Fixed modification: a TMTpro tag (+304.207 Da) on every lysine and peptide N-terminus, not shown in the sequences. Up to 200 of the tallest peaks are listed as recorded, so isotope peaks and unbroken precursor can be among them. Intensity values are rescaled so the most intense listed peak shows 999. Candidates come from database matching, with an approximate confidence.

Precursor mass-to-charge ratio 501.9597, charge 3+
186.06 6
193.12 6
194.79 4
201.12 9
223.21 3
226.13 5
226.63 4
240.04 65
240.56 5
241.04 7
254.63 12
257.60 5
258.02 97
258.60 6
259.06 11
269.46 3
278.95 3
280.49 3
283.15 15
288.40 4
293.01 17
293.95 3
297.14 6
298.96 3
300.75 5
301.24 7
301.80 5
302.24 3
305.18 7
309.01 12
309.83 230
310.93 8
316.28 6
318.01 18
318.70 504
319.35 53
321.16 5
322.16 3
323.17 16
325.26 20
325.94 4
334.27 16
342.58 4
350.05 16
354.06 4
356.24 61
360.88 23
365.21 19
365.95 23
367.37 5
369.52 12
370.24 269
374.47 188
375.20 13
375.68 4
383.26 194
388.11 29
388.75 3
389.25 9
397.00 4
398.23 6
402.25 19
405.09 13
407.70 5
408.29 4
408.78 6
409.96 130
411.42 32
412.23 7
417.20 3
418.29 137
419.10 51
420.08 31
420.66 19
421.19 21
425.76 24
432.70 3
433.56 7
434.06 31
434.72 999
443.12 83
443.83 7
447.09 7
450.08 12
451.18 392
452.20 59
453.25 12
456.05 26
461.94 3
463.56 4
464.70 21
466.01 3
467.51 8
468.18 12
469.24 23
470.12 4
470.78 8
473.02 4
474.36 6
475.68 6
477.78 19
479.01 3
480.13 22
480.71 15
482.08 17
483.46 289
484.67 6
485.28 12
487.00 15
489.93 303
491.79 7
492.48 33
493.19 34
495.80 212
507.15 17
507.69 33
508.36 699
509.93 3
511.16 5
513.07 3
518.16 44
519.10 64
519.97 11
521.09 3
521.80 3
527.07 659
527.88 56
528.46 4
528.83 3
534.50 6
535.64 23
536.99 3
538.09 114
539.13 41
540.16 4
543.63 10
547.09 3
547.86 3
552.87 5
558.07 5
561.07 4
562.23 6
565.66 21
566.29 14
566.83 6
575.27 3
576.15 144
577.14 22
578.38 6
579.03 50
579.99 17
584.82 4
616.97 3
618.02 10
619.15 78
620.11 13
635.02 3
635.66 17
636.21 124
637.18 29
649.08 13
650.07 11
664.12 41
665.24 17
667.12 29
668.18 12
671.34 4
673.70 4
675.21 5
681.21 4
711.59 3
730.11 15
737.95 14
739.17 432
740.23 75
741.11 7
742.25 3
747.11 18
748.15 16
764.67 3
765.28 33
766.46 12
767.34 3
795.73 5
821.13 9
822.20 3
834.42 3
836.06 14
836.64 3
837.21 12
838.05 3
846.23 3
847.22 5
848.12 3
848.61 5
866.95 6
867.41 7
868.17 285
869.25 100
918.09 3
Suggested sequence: ITGYEQGK
Confidence: secure, 99%
Modifications: only the fixed ones; Theoretical neutral mass: 1502.8590 Da; Mass error: -1.1 ppm; Measured neutral mass: 1502.857 Da
Peak identities:
b5++: 434.72
y2: 508.36
b7++: 527.07
y3++: 318.70
b4: 739.17
y1: 451.18
b5: 868.17
b4++: 370.24
precursor-H2O+++: 495.80
y4++: 383.26
b3: 576.15
b1: 418.29
y3: 636.21
b5 iso1: 869.25
b4 iso1: 740.23
b2: 519.10
y1 iso1: 452.20
b1 iso1: 419.10
y6++: 493.19
y4: 765.28
y3 iso1: 637.18
b3 iso1: 577.14
y5++: 464.70
y4 iso1: 766.46
b2 iso1: 519.97

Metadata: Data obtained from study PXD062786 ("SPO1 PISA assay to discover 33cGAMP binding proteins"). Organism of origin: Bacillus phage SPO1. Experimental condition: material: phage-infected cell lysate; extract: soluble protein after heat treatment (PISA); multiplexed conditions: buffer control, 3′3′-cGAMP 200 µM, 3′3′-cGG 200 µM; heat gradient 48–58 °C. The enzyme used for digestion was trypsin. Precursors were fragmented using CID; instrument: Orbitrap Eclipse. Fragment masses are of low resolution, good to about 0.5 m/z.